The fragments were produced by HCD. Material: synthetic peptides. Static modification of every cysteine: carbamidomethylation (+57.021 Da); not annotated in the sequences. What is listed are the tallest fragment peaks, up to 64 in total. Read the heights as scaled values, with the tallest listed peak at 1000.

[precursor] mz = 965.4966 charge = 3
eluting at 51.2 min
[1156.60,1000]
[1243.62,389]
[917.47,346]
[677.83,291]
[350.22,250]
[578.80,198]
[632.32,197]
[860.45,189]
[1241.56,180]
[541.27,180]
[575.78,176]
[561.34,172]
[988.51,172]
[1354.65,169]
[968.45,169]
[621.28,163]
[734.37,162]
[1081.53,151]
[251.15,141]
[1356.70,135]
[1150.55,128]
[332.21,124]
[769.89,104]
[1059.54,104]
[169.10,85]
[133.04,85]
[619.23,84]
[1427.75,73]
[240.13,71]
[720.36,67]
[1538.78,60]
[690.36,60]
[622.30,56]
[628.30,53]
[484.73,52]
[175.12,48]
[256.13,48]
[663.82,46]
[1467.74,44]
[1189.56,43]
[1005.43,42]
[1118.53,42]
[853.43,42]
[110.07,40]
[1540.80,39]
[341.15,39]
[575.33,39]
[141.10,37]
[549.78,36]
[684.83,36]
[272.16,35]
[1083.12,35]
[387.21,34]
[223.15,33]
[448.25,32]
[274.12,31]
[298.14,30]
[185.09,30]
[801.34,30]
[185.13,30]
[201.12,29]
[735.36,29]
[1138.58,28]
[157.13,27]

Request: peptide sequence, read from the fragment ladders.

The precursor m/z of 965.4966 at charge 3+ translates to a neutral mass of 2893.468 Da.

The y ladder begins at 19.018 (water plus a proton) and is read from the C-terminus:
y1 175.12: +156.10 = R
y(n) 448.25: +273.13 = perhaps C(+57.02) + L/I, or S + W (order unknown)
y(n) 561.34: +113.09 = L/I
y(n) 860.45: +299.11 = a stretch of undetermined residues
y(n) 917.47: +57.02 = G
y(n) 988.51: +71.04 = A
y(n) 1059.54: +71.03 = A
y(n) 1156.60: +97.06 = P
y(n) 1243.62: +87.02 = S
y(n) 1356.70: +113.08 = L/I
y(n) 1427.75: +71.05 = A
Remainder from the last y ion to MH+: 1466.73 = a stretch of undetermined residues

Take a proton (1.007) as the start and read the b series from the N-terminus:
b2 251.15: +250.14 = perhaps H + L/I (order unknown)
b3 350.22: +99.07 = V
b(n) 575.33: +225.11 = perhaps P + Q (order unknown)
b(n) 690.36: +115.03 = D
b(n) 853.43: +163.07 = Y
b(n) 968.45: +115.02 = D
b(n) 1081.53: +113.08 = L/I
b(n) 1241.56: +160.03 = C(+57.02)
b(n) 1354.65: +113.09 = L/I
b(n) 1467.74: +113.09 = L/I
b(n) 1538.78: +71.04 = A

That gives <gap 250.14>V<gap 225.11>DYDLCLLALSPAAG<gap 299.11>L<gap 273.13>R; these steps do not settle the rest. L stands for leucine or isoleucine, which have the same mass.

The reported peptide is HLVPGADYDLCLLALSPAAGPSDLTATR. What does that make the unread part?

- HL: calculated 250.143, observed 250.14
- PGA: calculated 225.111, observed 225.11
- PSD: calculated 299.112, observed 299.11
- TAT: calculated 273.132, observed 273.13
Whole peptide: calculated 2893.464 Da, measured 2893.468.

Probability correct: 0.99
Interpreted peaks:
  175.12 y1
  448.25 y4
  561.34 y5
  860.45 y8
  917.47 y9
  988.51 y10
  1059.54 y11
  1156.60 y12
  578.80 y12²⁺
  1243.62 y13
  1356.70 y14
  1427.75 y15
  251.15 b2
  350.22 b3
  575.33 b6
  690.36 b7
  853.43 b8
  968.45 b9
  484.73 b9²⁺
  1081.53 b10
  541.27 b10²⁺
  1241.56 b11
  621.28 b11²⁺
  1354.65 b12
  677.83 b12²⁺
  1467.74 b13
  734.37 b13²⁺
  1538.78 b14
  769.89 b14²⁺
  1138.58 y12-H2O
  332.21 b3-H2O
  223.15 a2
  141.10 internal-PA-CO
  157.13 internal-LA-CO
  169.10 internal-PA
  185.09 internal-SP
  185.13 internal-LA
  201.12 internal-LS
  240.13 internal-PAA
  256.13 internal-SPA
  272.16 internal-ALS
  274.12 internal-LC
  341.15 internal-PGAD
  387.21 internal-LCL
  110.07 H immonium
  133.04 C(cam) immonium